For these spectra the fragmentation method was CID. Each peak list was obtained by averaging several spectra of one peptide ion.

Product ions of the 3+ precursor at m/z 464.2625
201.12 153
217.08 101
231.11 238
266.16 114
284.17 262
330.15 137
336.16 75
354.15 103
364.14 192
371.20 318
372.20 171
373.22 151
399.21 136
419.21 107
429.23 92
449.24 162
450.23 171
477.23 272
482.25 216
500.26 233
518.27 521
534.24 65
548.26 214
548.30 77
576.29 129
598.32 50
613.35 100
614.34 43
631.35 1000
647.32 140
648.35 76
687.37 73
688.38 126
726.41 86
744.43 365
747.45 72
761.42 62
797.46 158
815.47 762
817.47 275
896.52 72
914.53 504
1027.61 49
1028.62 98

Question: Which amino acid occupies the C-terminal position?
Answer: Lysine, K.

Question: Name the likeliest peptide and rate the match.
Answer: FTDIVALLFSHK (0.99)

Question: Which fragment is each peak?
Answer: 217.08 [internal TD] | 231.11 [b(2)-H2O] | 266.16 [y(2)-H2O] | 284.17 [y(2)] | 364.14 [b(3)] | 371.20 [y(3)] | 372.20 [y(3) iso1] | 399.21 [internal DIVA] | 429.23 [internal TDIV] | 449.24 [a(4)] | 477.23 [b(4)] | 500.26 [y(4)-H2O] | 518.27 [y(4)] | 548.30 [a(5)] | 576.29 [b(5)] | 613.35 [y(5)-H2O] | 614.34 [y(5)-H2O iso1] | 631.35 [y(5)] | 647.32 [b(6)] | 726.41 [y(6)-H2O] | 744.43 [y(6)] | 797.46 [y(7)-H2O] | 815.47 [y(7)] | 896.52 [y(8)-H2O] | 914.53 [y(8)] | 1027.61 [y(9)]

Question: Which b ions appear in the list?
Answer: b3, b4, b5 and b6.

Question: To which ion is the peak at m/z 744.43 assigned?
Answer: m/z 744.43, ion y(6), the last 6 residues (LLFSHK), charge 1+.

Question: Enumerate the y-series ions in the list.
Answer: y2, y3, y4, y5, y6, y7, y8 and y9.

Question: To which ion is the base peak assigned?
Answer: m/z 631.35: y(5), the last 5 residues (LFSHK), charge 1+.